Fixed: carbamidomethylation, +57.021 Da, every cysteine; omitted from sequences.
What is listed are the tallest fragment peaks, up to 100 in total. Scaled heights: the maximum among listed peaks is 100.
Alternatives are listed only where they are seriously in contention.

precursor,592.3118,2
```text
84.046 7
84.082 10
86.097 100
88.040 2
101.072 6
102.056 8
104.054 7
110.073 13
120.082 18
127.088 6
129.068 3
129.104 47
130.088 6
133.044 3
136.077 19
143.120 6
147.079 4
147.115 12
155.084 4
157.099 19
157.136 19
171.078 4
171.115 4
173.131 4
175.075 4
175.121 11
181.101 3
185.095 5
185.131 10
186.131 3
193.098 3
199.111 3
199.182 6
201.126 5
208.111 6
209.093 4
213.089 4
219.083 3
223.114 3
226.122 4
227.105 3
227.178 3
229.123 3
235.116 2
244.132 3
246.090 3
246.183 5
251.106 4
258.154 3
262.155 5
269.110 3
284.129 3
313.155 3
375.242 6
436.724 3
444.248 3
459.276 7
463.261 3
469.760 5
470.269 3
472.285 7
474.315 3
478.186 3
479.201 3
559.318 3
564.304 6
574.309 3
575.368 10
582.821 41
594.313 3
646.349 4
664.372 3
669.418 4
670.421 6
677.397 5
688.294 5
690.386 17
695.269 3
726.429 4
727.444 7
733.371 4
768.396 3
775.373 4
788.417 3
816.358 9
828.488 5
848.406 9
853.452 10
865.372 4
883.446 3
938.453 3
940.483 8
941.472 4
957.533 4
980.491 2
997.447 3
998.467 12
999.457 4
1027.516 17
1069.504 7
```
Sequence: GVSSYDTVISR (confidence 99%)
Mods: none | Molecular formula: C50H82N14O19 | Calculated monoisotopic mass: 1182.5881 Da | Bond coverage: 8 of 10 | Protein match: Low-density lipoprotein receptor (LDLR, P01130) | Protein positions: 461-471 | Species: Homo sapiens | Observed mass: 1182.609 Da | Residues whose order the peaks leave open: G1-V2, D6-T7
Matched peaks: {"y1+": 175.121, "y2+": 262.155, "y3+": 375.242, "y4+": 474.315, "y6+": 690.386, "y7+": 853.452, "y8+": 940.483, "y9+": 1027.516, "b2+": 157.099, "b3+": 244.132, "b3-H2O+": 226.122, "b4-H2O+": 313.155, "a2+": 129.104, "L/I immonium": 86.097, "D immonium": 88.040, "Y immonium": 136.077}

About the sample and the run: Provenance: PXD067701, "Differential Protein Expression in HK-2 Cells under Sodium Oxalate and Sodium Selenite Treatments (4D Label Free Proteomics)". The sample originates from Homo sapiens. Sample details: strain: HK-2; material: cells. The proteins had been digested by trypsin. Note that the data were acquired on Q Exactive with HCD fragmentation.